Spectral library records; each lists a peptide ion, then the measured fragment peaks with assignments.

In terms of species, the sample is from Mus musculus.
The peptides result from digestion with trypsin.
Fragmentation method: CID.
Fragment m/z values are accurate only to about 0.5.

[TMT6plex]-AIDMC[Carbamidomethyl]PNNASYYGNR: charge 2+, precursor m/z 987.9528
productMz=1446.28 | ab=100 | label=y12 / productMz=529.16 | ab=86 | label=b3 / productMz=979.06 | ab=69 | label=parent-H2O(2+) / productMz=1155.31 | ab=50 | label=y10 / productMz=1561.46 | ab=37 | label=y13
productMz=1447.22 | ab=33 | label=y12 13C / productMz=820.19 | ab=30 | label=b5 / productMz=979.92 | ab=30 / productMz=1315.36 | ab=22 | label=y11 / productMz=1674.48 | ab=22 | label=y14
productMz=660.17 | ab=20 | label=b4 / productMz=1216.35 | ab=15 | label=b9 / productMz=935.32 | ab=15 / productMz=1818.46 | ab=14 / productMz=970.59 | ab=14
productMz=1562.27 | ab=11 | label=y13 13C / productMz=1316.29 | ab=11 | label=y11 13C / productMz=1819.37 | ab=11 / productMz=414.19 | ab=10 | label=b2 / productMz=1745.40 | ab=10
productMz=1817.49 | ab=10 / productMz=759.35 | ab=9 | label=y6 / productMz=1303.29 | ab=9 | label=b10 / productMz=509.19 | ab=8 | label=y4 / productMz=792.13 | ab=8 | label=a5
productMz=1800.64 | ab=8 | label=b14 / productMz=1118.36 | ab=7 / productMz=934.68 | ab=7 / productMz=944.11 | ab=7 | label=y8 / productMz=1820.44 | ab=6
productMz=793.24 | ab=6 / productMz=1448.34 | ab=6 / productMz=1429.32 | ab=6 | label=y12-NH3 / productMz=491.99 | ab=6 | label=y4-NH3 / productMz=1049.67 | ab=6
productMz=1449.33 | ab=5 / productMz=301.08 | ab=5 | label=b1 / productMz=927.52 | ab=5 / productMz=386.28 | ab=5 / productMz=830.07 | ab=5 | label=y7
productMz=1152.77 | ab=5 / productMz=1629.57 | ab=5 | label=b12 / productMz=530.09 | ab=4 | label=b3 13C / productMz=1136.50 | ab=4 / productMz=655.19 | ab=4 | label=y5-NH3
productMz=658.33 | ab=4 | label=y11(2+) / productMz=661.06 | ab=4 | label=b4 13C / productMz=1145.27 | ab=4 | label=b8 / productMz=672.05 | ab=4 | label=y5 / productMz=1138.06 | ab=4
productMz=837.98 | ab=4 / productMz=1092.45 | ab=4 / productMz=1123.89 | ab=3 / productMz=789.18 | ab=3 / productMz=1675.59 | ab=3 | label=y14 13C
productMz=1058.40 | ab=3 | label=y9 / productMz=1087.00 | ab=3 / productMz=1430.39 | ab=3 | label=y12-NH3 13C / productMz=892.04 | ab=3 / productMz=1601.43 | ab=3
productMz=942.17 | ab=3 / productMz=965.41 | ab=3 / productMz=1438.35 | ab=3 / productMz=1223.59 | ab=3
Assignment confidence: very strong, 99%

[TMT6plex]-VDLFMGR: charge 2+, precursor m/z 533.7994
productMz=520.55 | ab=100 / productMz=507.53 | ab=72 / productMz=623.06 | ab=59 | label=y5 / productMz=444.16 | ab=52 | label=b2 / productMz=524.82 | ab=46 | label=parent-H2O(2+)
productMz=527.78 | ab=22 / productMz=516.12 | ab=21 / productMz=512.91 | ab=19 / productMz=704.17 | ab=19 | label=b4 / productMz=518.65 | ab=18
productMz=835.24 | ab=17 | label=b5 / productMz=376.21 | ab=14 / productMz=498.47 | ab=14 / productMz=624.25 | ab=11 | label=y5 13C / productMz=528.92 | ab=11
productMz=910.24 | ab=11 / productMz=771.12 | ab=10 / productMz=738.18 | ab=10 | label=y6 / productMz=452.30 | ab=10 / productMz=912.21 | ab=10
productMz=892.19 | ab=10 | label=b6 / productMz=909.24 | ab=8 / productMz=230.10 | ab=8 / productMz=502.43 | ab=7 / productMz=911.21 | ab=7
productMz=557.10 | ab=7 | label=b3 / productMz=586.06 | ab=7 / productMz=522.67 | ab=7 / productMz=505.31 | ab=7 / productMz=908.17 | ab=7
productMz=504.20 | ab=7 / productMz=521.96 | ab=6 / productMz=561.51 | ab=6 / productMz=837.16 | ab=6 / productMz=509.97 | ab=6 | label=y4
productMz=449.39 | ab=6 / productMz=473.35 | ab=5 / productMz=512.06 | ab=5 / productMz=490.36 | ab=5 / productMz=705.20 | ab=5 | label=b4 13C
productMz=511.02 | ab=5 / productMz=581.33 | ab=5 / productMz=525.81 | ab=5 / productMz=660.94 | ab=5 / productMz=523.38 | ab=5
productMz=329.22 | ab=5 | label=b1 / productMz=515.08 | ab=5 / productMz=483.12 | ab=5 / productMz=346.20 | ab=5 / productMz=517.26 | ab=4
productMz=554.63 | ab=4 / productMz=455.28 | ab=4 / productMz=484.65 | ab=4 / productMz=549.44 | ab=4 / productMz=466.92 | ab=4
productMz=468.98 | ab=4 / productMz=652.15 | ab=4 / productMz=458.98 | ab=4 / productMz=506.27 | ab=4 / productMz=576.67 | ab=4
productMz=605.59 | ab=4 / productMz=489.10 | ab=4 / productMz=721.22 | ab=4 | label=y6-NH3 / productMz=423.63 | ab=4
Assignment confidence: strong, 95%

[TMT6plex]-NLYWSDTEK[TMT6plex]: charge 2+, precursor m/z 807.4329
productMz=610.95 | ab=100 / productMz=1200.73 | ab=41 / productMz=798.62 | ab=19 | label=parent-H2O(2+) / productMz=606.27 | ab=17 | label=y3 / productMz=1008.48 | ab=14 | label=b6
productMz=728.55 | ab=10 / productMz=874.70 | ab=10 / productMz=620.28 | ab=9 | label=b3 / productMz=847.04 | ab=9 / productMz=772.37 | ab=9
productMz=994.51 | ab=8 | label=y6 / productMz=775.18 | ab=8 / productMz=1157.43 | ab=7 | label=y7 / productMz=457.29 | ab=6 | label=b2 / productMz=841.58 | ab=5
productMz=376.26 | ab=5 | label=y1 / productMz=1238.58 | ab=4 | label=b8 / productMz=758.35 | ab=4 / productMz=344.26 | ab=4 | label=b1 / productMz=1456.56 | ab=3
productMz=778.37 | ab=3 | label=a4 / productMz=602.30 | ab=3 | label=b3-H2O / productMz=785.17 | ab=3 / productMz=714.26 | ab=3 / productMz=790.36 | ab=3 | label=y5-H2O
productMz=1458.57 | ab=3 / productMz=789.28 | ab=3 | label=b4-NH3 / productMz=721.13 | ab=3 / productMz=1459.57 | ab=2 / productMz=786.26 | ab=2
productMz=1270.44 | ab=2 / productMz=912.72 | ab=2 / productMz=732.21 | ab=2 / productMz=612.06 | ab=2 / productMz=604.21 | ab=2
productMz=795.51 | ab=2 / productMz=787.64 | ab=2 / productMz=429.30 | ab=2 | label=a2 / productMz=1384.59 | ab=2 / productMz=893.45 | ab=2 | label=b5
productMz=1455.59 | ab=2 / productMz=786.99 | ab=2 / productMz=607.28 | ab=2 | label=y3 13C / productMz=592.46 | ab=1 / productMz=791.87 | ab=1
productMz=951.05 | ab=1 / productMz=762.18 | ab=1 / productMz=703.47 | ab=1 / productMz=780.51 | ab=1 / productMz=766.27 | ab=1
productMz=562.45 | ab=1 / productMz=1457.60 | ab=1 / productMz=782.47 | ab=1 / productMz=754.81 | ab=1 / productMz=605.20 | ab=1
productMz=776.35 | ab=1 / productMz=491.33 | ab=1
Assignment confidence: very strong, 99%